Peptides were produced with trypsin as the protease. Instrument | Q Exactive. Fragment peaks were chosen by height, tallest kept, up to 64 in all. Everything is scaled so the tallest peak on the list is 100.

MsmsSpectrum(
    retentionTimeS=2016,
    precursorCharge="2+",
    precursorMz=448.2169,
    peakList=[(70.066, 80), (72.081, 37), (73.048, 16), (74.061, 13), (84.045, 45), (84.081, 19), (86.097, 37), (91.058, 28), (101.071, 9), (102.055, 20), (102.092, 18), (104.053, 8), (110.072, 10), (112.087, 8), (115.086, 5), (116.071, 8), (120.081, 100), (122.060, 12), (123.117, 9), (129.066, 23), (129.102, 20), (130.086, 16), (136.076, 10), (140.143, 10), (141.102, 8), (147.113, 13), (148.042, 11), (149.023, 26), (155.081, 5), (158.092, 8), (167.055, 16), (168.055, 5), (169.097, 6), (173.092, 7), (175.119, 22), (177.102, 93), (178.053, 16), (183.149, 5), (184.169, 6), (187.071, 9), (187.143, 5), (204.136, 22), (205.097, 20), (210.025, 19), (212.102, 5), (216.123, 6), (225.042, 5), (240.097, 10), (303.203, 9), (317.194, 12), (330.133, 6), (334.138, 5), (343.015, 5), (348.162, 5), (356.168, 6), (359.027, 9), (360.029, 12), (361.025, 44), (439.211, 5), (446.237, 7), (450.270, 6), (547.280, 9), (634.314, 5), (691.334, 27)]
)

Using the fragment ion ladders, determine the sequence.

Charge 2+ and m/z 448.2169 put the neutral mass of the precursor at 894.419 Da.

y ladder from the C-terminus, baseline water + proton = 19.018:
y1 175.119: +156.101 = R
y3 317.194: +142.075 = possibly A + A
y4 446.237: +129.043 = E
y5 547.280: +101.043 = T
y6 634.314: +87.034 = S
y7 691.334: +57.020 = G
MH+ minus the last y ion: 204.09 = maybe F + G; order not shown

Partial sequence: [204.09 Da]GSTE[142.075 Da]R.

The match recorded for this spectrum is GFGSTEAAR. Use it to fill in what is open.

The gap of 204.09 is GF, calculated 204.090.
The gap of 142.075 is AA, calculated 142.074.
Peptide mass: 894.420 Da (calculated).

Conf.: 99%
Fragment annotation:
ion	m/z
Imm-F	120.081
a2	177.102
Imm-E-18	84.045
y7	691.334
y1	175.119
Imm-E	102.055
b2	205.097
Imm-T	74.061
y3	317.194
y5	547.280
y1-17	158.092
Imm-R-17	112.087
y4	446.237
prec-18(2+)	439.211
y6	634.314